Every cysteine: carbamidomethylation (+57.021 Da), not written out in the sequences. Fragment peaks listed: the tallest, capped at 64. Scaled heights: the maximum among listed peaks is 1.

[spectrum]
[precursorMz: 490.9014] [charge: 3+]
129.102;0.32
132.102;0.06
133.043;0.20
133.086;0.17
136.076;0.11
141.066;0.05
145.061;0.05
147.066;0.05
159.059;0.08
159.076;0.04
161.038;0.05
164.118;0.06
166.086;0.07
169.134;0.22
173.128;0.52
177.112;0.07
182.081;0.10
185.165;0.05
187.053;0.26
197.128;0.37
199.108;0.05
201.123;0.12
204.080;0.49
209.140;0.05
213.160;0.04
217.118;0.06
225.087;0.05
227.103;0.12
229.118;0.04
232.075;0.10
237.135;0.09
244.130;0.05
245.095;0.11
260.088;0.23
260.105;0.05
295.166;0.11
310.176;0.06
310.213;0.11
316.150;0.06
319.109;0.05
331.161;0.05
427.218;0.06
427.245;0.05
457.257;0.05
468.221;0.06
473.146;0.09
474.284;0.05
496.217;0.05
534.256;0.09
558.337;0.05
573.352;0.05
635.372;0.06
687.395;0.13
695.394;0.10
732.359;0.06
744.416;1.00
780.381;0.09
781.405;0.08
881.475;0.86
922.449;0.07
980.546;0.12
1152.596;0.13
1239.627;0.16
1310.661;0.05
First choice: CASGDVHGNVRIW [confident]
Modified residues: only the fixed ones; Molecular formula: C62H95N21O19S; Intensity explained: 48%; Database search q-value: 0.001; From protein: Actin-interacting protein 1 (unc-78, Q11176); Residues whose order the peaks leave open: G4-D5, R11-W13
Peak labels: y3 (474.284), y4 (573.352), y5 (687.395), y6 (744.416), y7 (881.475), y8 (980.546), y10 (1152.596), y11 (1239.627), y12 (1310.661), b2 (232.075), b3 (319.109), y3-NH3 (457.257), b5-H2O (473.146), a1 (133.043), a2 (204.080), int AS-H2O (141.066), int SG (145.061), int AS (159.076), int VH-CO (209.140), int VH (237.135), int SGD (260.088), int GNVR (427.245)

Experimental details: The analysed material came from Caenorhabditis elegans. The sample was digested using chymotrypsin.